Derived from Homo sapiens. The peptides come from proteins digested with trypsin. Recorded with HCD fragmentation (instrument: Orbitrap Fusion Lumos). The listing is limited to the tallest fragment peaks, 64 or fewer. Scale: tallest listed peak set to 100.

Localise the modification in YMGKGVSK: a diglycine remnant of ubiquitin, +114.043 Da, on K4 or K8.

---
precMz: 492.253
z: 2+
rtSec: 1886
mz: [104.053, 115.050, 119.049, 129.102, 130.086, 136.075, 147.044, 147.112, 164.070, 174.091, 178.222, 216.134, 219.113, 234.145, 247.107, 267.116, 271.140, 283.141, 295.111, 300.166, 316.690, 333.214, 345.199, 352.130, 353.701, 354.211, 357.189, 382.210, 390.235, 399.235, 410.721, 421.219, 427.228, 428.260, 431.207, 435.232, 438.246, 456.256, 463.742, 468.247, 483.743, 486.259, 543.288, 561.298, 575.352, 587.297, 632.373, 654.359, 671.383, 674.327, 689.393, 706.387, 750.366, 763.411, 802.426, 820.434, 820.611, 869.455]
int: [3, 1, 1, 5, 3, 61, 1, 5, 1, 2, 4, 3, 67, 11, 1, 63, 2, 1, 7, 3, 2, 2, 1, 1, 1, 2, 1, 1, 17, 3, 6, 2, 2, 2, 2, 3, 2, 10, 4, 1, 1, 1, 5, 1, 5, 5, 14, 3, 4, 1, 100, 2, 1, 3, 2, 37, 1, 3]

Looking at y1 at 147.112, y2 at 234.145 and y4 at 390.235, the match is with K4, not with K8. The site is K4: YMGK(gg)GVSK.

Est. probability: 99%
Fragment annotation: 104.053 = M immonium | 129.102 = y1-H2O | 130.086 = y1-NH3 | 136.075 = Y immonium | 147.112 = y1 | 216.134 = y2-H2O | 234.145 = y2 | 267.116 = a2 | 295.111 = b2 | 300.166 = internal GK(gg) | 316.690 = y5²⁺ | 333.214 = y3 | 345.199 = y6²⁺ | 352.130 = b3 | 357.189 = internal GK(gg)G | 390.235 = y4 | 399.235 = internal K(gg)GV | 410.721 = y7²⁺ | 431.207 = internal MGK(gg) | 456.256 = internal GK(gg)GV | 483.743 = prec-NH3²⁺ | 632.373 = y5 | 671.383 = y6-H2O | 689.393 = y6 | 750.366 = b6 | 802.426 = y7-H2O | 820.434 = y7